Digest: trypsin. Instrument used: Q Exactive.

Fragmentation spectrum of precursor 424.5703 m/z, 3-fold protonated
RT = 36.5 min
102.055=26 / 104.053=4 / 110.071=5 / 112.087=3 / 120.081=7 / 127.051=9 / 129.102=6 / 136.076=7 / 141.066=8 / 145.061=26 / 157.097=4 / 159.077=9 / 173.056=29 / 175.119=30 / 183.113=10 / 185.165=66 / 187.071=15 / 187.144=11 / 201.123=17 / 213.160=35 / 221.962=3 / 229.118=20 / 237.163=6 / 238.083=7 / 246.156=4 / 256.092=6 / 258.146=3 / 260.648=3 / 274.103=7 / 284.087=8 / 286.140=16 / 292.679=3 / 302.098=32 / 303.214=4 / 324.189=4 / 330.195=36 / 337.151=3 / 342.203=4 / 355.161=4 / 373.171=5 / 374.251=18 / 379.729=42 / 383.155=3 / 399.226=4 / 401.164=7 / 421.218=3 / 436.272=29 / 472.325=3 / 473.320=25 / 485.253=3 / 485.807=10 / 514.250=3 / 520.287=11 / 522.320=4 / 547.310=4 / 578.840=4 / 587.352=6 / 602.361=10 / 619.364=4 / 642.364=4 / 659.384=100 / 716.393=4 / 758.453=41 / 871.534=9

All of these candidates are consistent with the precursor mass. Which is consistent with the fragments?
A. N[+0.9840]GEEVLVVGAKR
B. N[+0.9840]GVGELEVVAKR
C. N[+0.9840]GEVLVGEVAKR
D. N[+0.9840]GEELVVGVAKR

C; N[+0.9840]GEVLVGEVAKR. Matched b and y ions: 7 for A, 7 for B, 18 for C and 9 for D.

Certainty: 0.99
Explained peaks: y_6 (659.384) | internal-VL-CO (185.165) | y_7++ (379.729) | y_7 (758.453) | y_6++ (330.195) | internal-VL (213.160) | b_3 (302.098) | y_1 (175.119) | b_2 (173.056) | y_8++ (436.272) | imm. E (102.055) | a_2 (145.061) | y_4 (473.320) | internal-EV (229.118) | y_3 (374.251) | internal-EV-CO (201.123) | internal-GEV (286.140) | internal-GE (187.071) | y_5 (602.361) | y_9++ (485.807) | y_8 (871.534) | internal-GE-CO (159.077) | b_3-H2O (284.087) | a_3 (274.103) | b_4 (401.164) | internal-VG-CO (129.102) | y_4++ (237.163) | a_4 (373.171) | internal-VG (157.097) | y_11++ (578.840) | y_2 (303.214) | internal-GEVL (399.226) | internal-EVL-H2O (324.189) | internal-EVL (342.203) | b_5 (514.250) | b_4-H2O (383.155) | y_5-H2O++ (292.679) | imm. R-NH3 (112.087)